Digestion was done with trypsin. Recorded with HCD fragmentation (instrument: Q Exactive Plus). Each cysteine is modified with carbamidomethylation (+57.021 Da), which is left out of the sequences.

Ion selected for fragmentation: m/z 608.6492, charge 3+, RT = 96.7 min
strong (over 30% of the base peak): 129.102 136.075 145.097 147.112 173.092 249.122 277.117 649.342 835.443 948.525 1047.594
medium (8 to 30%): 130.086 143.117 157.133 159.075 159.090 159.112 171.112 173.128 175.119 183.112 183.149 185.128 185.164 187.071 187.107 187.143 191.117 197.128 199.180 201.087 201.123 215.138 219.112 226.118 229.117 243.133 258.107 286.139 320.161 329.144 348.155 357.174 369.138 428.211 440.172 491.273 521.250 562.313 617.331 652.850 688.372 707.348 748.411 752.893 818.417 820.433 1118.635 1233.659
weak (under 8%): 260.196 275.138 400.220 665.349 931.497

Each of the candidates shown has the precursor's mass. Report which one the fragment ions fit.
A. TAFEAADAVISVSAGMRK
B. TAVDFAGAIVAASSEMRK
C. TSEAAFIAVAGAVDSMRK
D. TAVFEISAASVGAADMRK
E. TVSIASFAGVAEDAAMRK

The answer is A.

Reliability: 0.99
Assignments: 129.102: y1-H2O+, 130.086: y1-NH3+, 143.117: internal AV-CO, 145.097: a2+, 147.112: y1+, 159.075: internal SA, 159.112: internal SV-CO, 171.112: internal AV, 173.092: b2+, 173.128: internal IS-CO, 183.112: internal IS-H2O, 187.071: internal AD, 187.107: internal SV, 191.117: internal AF-CO, 201.087: internal EA, 201.123: internal IS, 219.112: internal AF, 249.122: internal FE-CO, 258.107: internal AAD, 277.117: internal FE, 286.139: internal DAV, 320.161: b3+, 329.144: internal AADA, 348.155: internal AFE, 357.174: internal ADAV, 491.273: y4+, 562.313: y5+, 617.331: y12++, 649.342: y6+, 652.850: y13++, 688.372: y14++, 748.411: y7+, 752.893: y15++, 818.417: y8-NH3+, 835.443: y8+, 931.497: y9-NH3+, 948.525: y9+, 1047.594: y10+, 1118.635: y11+, 1233.659: y12+